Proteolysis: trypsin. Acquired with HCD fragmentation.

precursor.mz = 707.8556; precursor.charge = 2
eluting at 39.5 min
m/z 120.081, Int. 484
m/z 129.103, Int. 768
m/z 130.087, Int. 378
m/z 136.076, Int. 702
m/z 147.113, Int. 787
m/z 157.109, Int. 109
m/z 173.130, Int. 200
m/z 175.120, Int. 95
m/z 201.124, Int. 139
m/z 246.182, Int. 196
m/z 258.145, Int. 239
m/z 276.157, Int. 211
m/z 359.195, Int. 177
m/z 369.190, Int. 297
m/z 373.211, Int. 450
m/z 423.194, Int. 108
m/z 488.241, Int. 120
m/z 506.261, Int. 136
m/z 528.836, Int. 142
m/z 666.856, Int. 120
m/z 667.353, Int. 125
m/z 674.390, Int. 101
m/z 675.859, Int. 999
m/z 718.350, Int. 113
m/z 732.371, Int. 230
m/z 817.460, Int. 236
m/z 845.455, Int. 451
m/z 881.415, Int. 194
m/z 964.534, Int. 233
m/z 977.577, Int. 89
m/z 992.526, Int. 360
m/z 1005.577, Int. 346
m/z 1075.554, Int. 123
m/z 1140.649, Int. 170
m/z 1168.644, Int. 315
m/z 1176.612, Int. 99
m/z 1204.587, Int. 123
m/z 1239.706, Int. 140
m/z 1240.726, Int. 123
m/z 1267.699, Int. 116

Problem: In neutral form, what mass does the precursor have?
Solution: Taking the proton mass 1.00728 off the m/z and then multiplying by 2 gives 1413.697 Da.

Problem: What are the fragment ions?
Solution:
y1	147.113
y2	276.157
y3	423.194
b3	369.190
b6	732.371
b7	845.455
b8	992.526
y1-H2O	129.103
y1-NH3	130.087
y2-H2O	258.145
y3-CH4SO	359.195
y4-CH4SO	506.261
a7	817.460
a8	964.534
parent-CH4SO^2	675.859
F immonium	120.081
Y immonium	136.076

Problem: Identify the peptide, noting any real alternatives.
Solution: RPDYISIFM(+15.99)EK (99%)
Looks chimeric with: LSDGYYVMDPEK (2+), giving b2 201.124, y3 373.211, y4 488.241, y6 718.350, y7 881.415